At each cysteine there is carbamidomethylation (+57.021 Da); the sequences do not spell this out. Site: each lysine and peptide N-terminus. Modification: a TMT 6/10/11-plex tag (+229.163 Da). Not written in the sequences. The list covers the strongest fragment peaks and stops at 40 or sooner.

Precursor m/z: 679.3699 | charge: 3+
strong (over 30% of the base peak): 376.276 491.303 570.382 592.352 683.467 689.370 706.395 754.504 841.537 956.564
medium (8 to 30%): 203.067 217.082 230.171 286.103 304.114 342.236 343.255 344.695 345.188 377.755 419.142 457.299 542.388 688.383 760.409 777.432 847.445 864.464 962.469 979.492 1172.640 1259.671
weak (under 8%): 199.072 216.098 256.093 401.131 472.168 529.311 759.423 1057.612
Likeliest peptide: INILASN(deam)TDSANTDK
Probability correct: 99%
Mods: deamidation on N7
Molecular formula: C80[13C]8H148N20[15N]2O32
Precursor mass error: +1.9 ppm
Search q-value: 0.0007
Measured neutral mass: 2035.088 Da
Order taken from the database: none
Fragment annotation: internal N(deam)T-H2O 199.072; internal SN(deam) 203.067; internal NT 216.098; internal N(deam)T 217.082; intact tag 230.171; internal SN(deam)T-H2O 286.103; internal SN(deam)T 304.114; b1 343.255; y4-H2O^2 344.695; y4-NH3^2 345.188; y1 376.276; internal SN(deam)TD 419.142; b2 457.299; y2 491.303; a3 542.388; b3 570.382; y3 592.352; b4 683.467; y4-H2O 688.383; y4-NH3 689.370; y4 706.395; b5 754.504; y5-H2O 759.423; y5-NH3 760.409; y5 777.432; b6 841.537; y6-NH3 847.445; y6 864.464; b7 956.564; y7-NH3 962.469; y7 979.492; b8 1057.612; b9 1172.640; b10 1259.671

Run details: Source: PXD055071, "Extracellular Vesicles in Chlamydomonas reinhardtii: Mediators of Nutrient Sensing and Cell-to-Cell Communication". Sample from Chlamydomonas reinhardtii. Recorded for this sample: material: extracellular vesicles from culture medium. The digestion used trypsin. For these measurements the instrument was Orbitrap Fusion and fragmentation was done by HCD.